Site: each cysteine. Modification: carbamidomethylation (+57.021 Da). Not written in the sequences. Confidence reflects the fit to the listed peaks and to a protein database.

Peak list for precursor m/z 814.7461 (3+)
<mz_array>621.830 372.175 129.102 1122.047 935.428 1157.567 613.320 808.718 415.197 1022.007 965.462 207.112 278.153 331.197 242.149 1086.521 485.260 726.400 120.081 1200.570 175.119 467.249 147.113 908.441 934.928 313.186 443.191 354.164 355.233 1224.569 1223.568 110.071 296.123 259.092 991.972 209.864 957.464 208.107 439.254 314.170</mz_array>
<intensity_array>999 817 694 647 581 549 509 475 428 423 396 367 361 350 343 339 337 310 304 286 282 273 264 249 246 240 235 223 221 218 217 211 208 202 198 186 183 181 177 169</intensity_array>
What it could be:
* KAAELNSELEDLRNQLEQADR: 90%
Molecular formula: C100H168N32O39
Calculated mass: 2441.2146 Da
Matched intensity: 42%
Cleavages seen: 8 of 20
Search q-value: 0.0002
Source protein: Myosin heavy chain, striated muscle-like isoform X1 (LOC116299520, A0A6P8IE54)
Residues: 1667-1687
Precursor neutral mass: 2441.216 Da
Order not fixed by the main ion series: S7-D11, L12-D20
Annotated peaks: y1 175.119; int AEL 314.170; int ELE-H2O 354.164; int ELE 372.175; y10-NH3²⁺ 613.320; y10²⁺ 621.830; y15²⁺ 908.441; y16²⁺ 965.462; y17²⁺ 1022.007; y18²⁺ 1086.521; y19²⁺ 1122.047; y20²⁺ 1157.567; b11 1200.570

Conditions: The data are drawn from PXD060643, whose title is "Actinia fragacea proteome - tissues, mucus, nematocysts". Material from Actinia fragacea was analysed. Sample details: extract: SDT buffer protein extract, trypsin digest. Digestion was done with trypsin. Spectrometer: Q Exactive HF.